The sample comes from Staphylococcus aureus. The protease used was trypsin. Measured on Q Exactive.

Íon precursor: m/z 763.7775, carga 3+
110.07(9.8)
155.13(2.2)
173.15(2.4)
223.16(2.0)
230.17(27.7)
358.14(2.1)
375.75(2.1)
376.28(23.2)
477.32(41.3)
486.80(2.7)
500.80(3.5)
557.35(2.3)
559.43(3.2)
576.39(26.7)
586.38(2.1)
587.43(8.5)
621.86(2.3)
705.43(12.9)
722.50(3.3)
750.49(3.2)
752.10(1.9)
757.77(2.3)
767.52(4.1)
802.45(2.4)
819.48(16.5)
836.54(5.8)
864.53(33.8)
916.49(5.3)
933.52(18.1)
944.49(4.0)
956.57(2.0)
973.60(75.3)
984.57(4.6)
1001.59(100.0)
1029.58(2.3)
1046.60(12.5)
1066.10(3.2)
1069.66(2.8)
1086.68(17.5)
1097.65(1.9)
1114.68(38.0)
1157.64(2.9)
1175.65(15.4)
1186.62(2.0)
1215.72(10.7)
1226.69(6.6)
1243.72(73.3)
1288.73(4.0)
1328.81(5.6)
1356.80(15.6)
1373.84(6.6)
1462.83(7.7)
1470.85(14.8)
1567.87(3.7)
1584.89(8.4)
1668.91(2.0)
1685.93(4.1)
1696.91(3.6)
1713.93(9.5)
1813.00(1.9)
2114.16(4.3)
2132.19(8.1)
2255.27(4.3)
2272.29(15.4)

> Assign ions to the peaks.
376.28 is y1 +K[TMT6plex], 477.32 is y2 +T, 576.39 is y3 +V, 705.43 is y4 +E, 819.48 is y5 +N, 933.52 is y6 +N, 1046.60 is y7 +L, 1175.65 is y8 +E, 1288.73 is y9 +I, 587.43 is b1 +[TMT6plex]-K[TMT6plex], 750.49 is b2 +Y, 375.75 is b2++, 864.53 is b3 +N, 1001.59 is b4 +H, 1114.68 is b5 +I, 1243.72 is b6 +E, 1356.80 is b7 +L, 1470.85 is b8 +N, 1584.89 is b9 +N, 1713.93 is b10 +E, 1813.00 is b11 +V, 802.45 is y5-NH3, 916.49 is y6-NH3, 1029.58 is y7-NH3, 1157.64 is y8-H2O, 984.57 is b4-NH3, 1097.65 is b5-NH3, 1226.69 is b6-NH3, 1567.87 is b9-NH3, 1696.91 is b10-NH3, 559.43 is a1, 722.50 is a2, 836.54 is a3, 973.60 is a4, 1086.68 is a5, 1215.72 is a6, 1328.81 is a7, 1685.93 is a10, 757.77 is prec-H2O+++, 358.14 is internal-NNE, 110.07 is immonium H, 230.17 is whole tag

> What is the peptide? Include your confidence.
* [TMT6plex]-K[TMT6plex]YNHIELNNEVTK[TMT6plex] [0.99]

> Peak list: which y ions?
y1, y2, y3, y4, y5, y6, y7, y8 and y9.